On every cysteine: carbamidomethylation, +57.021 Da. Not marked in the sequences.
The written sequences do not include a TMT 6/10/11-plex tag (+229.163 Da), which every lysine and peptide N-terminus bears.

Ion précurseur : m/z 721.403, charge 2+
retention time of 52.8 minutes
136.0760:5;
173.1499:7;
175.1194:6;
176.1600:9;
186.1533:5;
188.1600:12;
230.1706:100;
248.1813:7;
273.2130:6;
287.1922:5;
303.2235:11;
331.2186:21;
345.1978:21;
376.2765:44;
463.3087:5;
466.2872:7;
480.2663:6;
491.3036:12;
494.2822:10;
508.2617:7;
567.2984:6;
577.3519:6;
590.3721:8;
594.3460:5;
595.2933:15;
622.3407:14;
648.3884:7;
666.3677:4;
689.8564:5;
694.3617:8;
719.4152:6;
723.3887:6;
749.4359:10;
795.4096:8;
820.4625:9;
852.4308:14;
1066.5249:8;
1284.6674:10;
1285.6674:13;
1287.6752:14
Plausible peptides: {"TYQTEVDK": "high"}
Molecular formula: C58[13C]8H106N12[15N]2O21
Matched intensity: 58%
Order not fixed by the main ion series: none
Annotation:
136.0760:5 (Imm-Y);
173.1499:7 (unknown);
175.1194:6 (unknown);
176.1600:9 (unknown);
186.1533:5 (unknown);
188.1600:12 (unknown);
230.1706:100 (intact tag);
248.1813:7 (unknown);
273.2130:6 (unknown);
287.1922:5 (unknown);
303.2235:11 (a1);
331.2186:21 (b1);
345.1978:21 (unknown);
376.2765:44 (y1);
463.3087:5 (unknown);
466.2872:7 (a2);
480.2663:6 (unknown);
491.3036:12 (y2);
494.2822:10 (b2);
508.2617:7 (unknown);
567.2984:6 (unknown);
577.3519:6 (unknown);
590.3721:8 (y3);
594.3460:5 (a3);
595.2933:15 (unknown);
622.3407:14 (b3);
648.3884:7 (unknown);
666.3677:4 (unknown);
689.8564:5 (unknown);
694.3617:8 (unknown);
719.4152:6 (y4);
723.3887:6 (b4);
749.4359:10 (unknown);
795.4096:8 (unknown);
820.4625:9 (y5);
852.4308:14 (b5);
1066.5249:8 (b7);
1284.6674:10 (unknown);
1285.6674:13 (unknown);
1287.6752:14 (unknown)
Another precursor seems to contribute: DYSVTANSK, charge 2, m/z 721.90; its peaks: y2 (463.3087), b2 (508.2617), y3 (577.3519), b3 (595.2933), y4 (648.3884), b4 (694.3617), y5 (749.4359), b5 (795.4096)

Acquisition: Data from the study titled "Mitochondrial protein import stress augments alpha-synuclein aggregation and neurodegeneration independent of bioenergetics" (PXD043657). The sample derives from Mus musculus. Experimental condition: material: spinal cord, Triton X-100 insoluble fraction; extract: 0.5% Triton X-100 insoluble fraction. The protease here was trypsin. Measured on Orbitrap Fusion Lumos.